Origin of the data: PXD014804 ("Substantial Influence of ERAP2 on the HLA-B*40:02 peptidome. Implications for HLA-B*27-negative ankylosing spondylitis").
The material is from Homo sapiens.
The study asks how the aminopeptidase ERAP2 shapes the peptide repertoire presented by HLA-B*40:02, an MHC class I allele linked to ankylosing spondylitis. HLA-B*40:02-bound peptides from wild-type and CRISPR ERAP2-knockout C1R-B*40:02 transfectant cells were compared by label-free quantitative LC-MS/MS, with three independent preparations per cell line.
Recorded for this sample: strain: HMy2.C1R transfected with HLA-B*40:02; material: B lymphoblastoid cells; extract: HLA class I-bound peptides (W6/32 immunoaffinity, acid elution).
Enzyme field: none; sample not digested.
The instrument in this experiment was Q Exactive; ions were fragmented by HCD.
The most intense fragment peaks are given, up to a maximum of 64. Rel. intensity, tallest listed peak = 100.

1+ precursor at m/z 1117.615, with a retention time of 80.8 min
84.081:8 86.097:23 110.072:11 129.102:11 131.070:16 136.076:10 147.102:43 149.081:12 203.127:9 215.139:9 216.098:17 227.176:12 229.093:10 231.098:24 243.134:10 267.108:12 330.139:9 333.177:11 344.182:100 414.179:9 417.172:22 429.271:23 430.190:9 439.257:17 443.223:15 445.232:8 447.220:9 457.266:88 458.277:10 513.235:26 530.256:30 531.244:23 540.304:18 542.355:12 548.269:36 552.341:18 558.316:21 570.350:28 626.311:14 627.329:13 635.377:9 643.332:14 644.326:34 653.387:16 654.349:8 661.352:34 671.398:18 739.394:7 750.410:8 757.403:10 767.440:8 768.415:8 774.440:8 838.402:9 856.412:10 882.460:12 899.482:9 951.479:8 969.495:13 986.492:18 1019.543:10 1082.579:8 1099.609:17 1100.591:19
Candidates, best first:
#1 TELILTNNSL | very strong, 99%
Formula: C48H84N12O18
Calculated mass: 1116.6027 Da
Bonds covered: 7 of 9
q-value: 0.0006
Measured neutral mass: 1116.608 Da
Order not shown by the fragments: T1-E2, S9-L10
Fragment matches: 344.182 [b3] | 457.266 [b4] | 548.269 [y5] | 644.326 [y6-NH3] | 661.352 [y6] | 530.256 [y5-H2O] | 570.350 [b5] | 231.098 [b2] | 429.271 [a4] | 86.097 [immonium L/I] | 531.244 [y5-NH3] | 417.172 [internal-TNNS] | 1100.591 [precursor-NH3] | 552.341 [b5-H2O] | 671.398 [b6] | 216.098 [internal-TN] | 1099.609 [precursor-H2O] | 653.387 [b6-H2O] | 443.223 [internal-LTNN] | 969.495 [b9-NH3] | 542.355 [a5] | 882.460 [b8-NH3] | 227.176 [internal-LI] | 333.177 [y3] | 243.134 [internal-EL] | 757.403 [y7-NH3] | 229.093 [internal-NN] | 447.220 [y4] | 330.139 [internal-TNN] | 215.139 [internal-LT] | 899.482 [b8] | 768.415 [b7-NH3] | 774.440 [y7]